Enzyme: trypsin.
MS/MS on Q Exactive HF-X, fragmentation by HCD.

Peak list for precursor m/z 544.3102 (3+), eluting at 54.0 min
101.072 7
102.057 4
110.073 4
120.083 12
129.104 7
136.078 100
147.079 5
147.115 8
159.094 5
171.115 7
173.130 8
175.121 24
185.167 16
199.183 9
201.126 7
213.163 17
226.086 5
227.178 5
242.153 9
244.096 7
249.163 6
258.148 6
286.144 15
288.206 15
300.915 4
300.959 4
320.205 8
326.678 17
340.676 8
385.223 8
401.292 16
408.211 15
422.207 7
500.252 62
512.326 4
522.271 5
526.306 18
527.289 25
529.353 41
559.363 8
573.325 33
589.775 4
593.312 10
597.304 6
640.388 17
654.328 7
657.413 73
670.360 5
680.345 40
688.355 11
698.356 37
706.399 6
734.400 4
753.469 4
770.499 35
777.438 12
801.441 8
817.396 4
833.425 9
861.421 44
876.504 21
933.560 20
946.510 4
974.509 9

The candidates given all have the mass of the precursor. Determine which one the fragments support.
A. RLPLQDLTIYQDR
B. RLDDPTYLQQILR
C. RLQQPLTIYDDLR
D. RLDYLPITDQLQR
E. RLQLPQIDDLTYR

B, RLDDPTYLQQILR. The matched b and y ions number 1 for A, 13 for B, 3 for C, 2 for D and 1 for E.

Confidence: 0.99
Explained peaks:
ion	m/z
y1	175.121
y2	288.206
y3	401.292
y4	529.353
y5	657.413
y6	770.499
y7	933.560
b3	385.223
b4	500.252
b5	597.304
b6	698.356
b7	861.421
b8	974.509
y4-NH3	512.326
y5-NH3	640.388
y6-NH3	753.469
b6-H2O	680.345
b6-H2O++	340.676
b7-H2O++	422.207
a6	670.360
a7	833.425
a8	946.510
internal IL-CO	199.183
internal IL	227.178
internal LQ	242.153
imm(Q)	101.072
imm(Y)	136.078